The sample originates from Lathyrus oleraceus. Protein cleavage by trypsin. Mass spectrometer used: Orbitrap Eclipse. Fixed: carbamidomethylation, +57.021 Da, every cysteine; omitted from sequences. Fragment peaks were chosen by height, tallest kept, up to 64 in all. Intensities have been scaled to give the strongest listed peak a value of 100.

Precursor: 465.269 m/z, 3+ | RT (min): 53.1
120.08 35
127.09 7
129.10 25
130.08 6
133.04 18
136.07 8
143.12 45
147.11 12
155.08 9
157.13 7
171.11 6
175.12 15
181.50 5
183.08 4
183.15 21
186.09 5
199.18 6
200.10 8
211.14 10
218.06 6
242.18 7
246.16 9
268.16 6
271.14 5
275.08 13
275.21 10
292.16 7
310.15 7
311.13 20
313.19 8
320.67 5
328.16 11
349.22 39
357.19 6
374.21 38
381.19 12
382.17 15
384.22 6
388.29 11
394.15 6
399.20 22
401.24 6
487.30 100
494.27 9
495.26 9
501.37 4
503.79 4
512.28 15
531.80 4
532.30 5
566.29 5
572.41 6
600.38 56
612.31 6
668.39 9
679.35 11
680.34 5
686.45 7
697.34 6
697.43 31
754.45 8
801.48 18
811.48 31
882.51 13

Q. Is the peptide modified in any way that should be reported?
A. None to report.

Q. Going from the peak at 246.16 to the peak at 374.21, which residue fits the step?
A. The residue mass of glutamine (Q) is 128.06, which matches the gap of 128.05.

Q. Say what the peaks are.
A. 175.12 (y1 +R); 246.16 (y2 +A); 374.21 (y3 +Q); 487.30 (y4 +I); 600.38 (y5 +L); 697.43 (y6 +P); 349.22 (y6^2); 754.45 (y7 +G); 811.48 (y8 +G); 882.51 (y9 +A); 200.10 (b2 +QA); 328.16 (b3 +Q); 399.20 (b4 +A); 512.28 (b5 +L); 357.19 (y3-NH3); 183.08 (b2-NH3); 310.15 (b3-H2O); 311.13 (b3-NH3); 381.19 (b4-H2O); 382.17 (b4-NH3); 494.27 (b5-H2O); 495.26 (b5-NH3); 566.29 (b6-NH3); 679.35 (b8-H2O); 680.34 (b8-NH3); 127.09 (int. GP-CO); 155.08 (int. GP); 183.15 (int. PL-CO); 186.09 (int. AGG); 211.14 (int. PL); 268.16 (int. GPL); 271.14 (int. AQA); 313.19 (int. QAL); 384.22 (int. AQAL)

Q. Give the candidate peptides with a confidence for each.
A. QAQALAGGPLIQAR - firm, 99%

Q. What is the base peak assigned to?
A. m/z 487.30, ion y4, the last 4 residues (IQAR), charge 1+.